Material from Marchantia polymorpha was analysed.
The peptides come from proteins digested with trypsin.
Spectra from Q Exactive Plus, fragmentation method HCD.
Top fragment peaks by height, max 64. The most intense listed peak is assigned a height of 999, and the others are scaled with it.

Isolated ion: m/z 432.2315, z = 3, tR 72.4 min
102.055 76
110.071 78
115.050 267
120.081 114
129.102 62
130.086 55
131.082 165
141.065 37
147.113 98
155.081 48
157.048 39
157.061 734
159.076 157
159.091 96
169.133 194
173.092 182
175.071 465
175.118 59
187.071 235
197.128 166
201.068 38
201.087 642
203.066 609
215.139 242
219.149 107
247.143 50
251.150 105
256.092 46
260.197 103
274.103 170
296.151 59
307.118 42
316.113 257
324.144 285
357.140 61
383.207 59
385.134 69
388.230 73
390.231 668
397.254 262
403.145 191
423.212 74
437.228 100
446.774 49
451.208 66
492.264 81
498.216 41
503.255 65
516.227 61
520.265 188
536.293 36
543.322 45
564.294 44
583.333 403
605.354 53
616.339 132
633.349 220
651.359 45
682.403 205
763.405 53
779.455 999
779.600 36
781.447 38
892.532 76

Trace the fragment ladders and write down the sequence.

Precursor m/z 432.2315 at 3+ works out to 1293.673 Da neutral mass.

The y series goes from the C-terminus, and its starting value is water plus a proton (19.018):
y1 147.113: +128.095 = K
y2 260.197: +113.084 = L/I
y3 397.254: +137.057 = H
y4 583.333: +186.079 = W
y5 682.403: +99.070 = V
y6 779.455: +97.052 = P
y7 892.532: +113.077 = L/I
Between the last y ion and the whole peptide (MH+): 402.15 = unidentified residues

b ladder from the N-terminus, baseline proton = 1.007:
b2 203.066: +202.059 = a gap, perhaps A + M, or D + S
b3 274.103: +71.037 = A
b4 403.145: +129.042 = E
b5 516.227: +113.082 = L/I

Reading, N- to C-terminus: [gap 202.059]AELPVWHLK (unresolved stretches are given as masses). L is written for L/I.

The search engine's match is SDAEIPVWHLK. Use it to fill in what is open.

202.059: SD, 202.059 by calculation
Calculated mass 1293.672 Da; observed 1293.673 Da.

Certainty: confident, 99%
Assignments:
102.055	imm(E)
110.071	imm(H)
129.102	y1-H2O
130.086	y1-NH3
147.113	y1
159.076	int. DA-CO
159.091	imm(W)
169.133	int. PV-CO
173.092	int. AE-CO
175.071	a2
187.071	int. DA
197.128	int. PV
201.087	int. AE
203.066	b2
251.150	int. HL
256.092	b3-H2O
260.197	y2
274.103	b3
296.151	int. WH-CO
316.113	int. DAE
324.144	int. WH
383.207	int. PVW
385.134	b4-H2O
390.231	y6^2
397.254	y3
403.145	b4
423.212	int. VWH
437.228	int. WHL
446.774	y7^2
498.216	b5-H2O
516.227	b5
520.265	int. PVWH
536.293	int. VWHL
583.333	y4
633.349	int. PVWHL
682.403	y5
779.455	y6
892.532	y7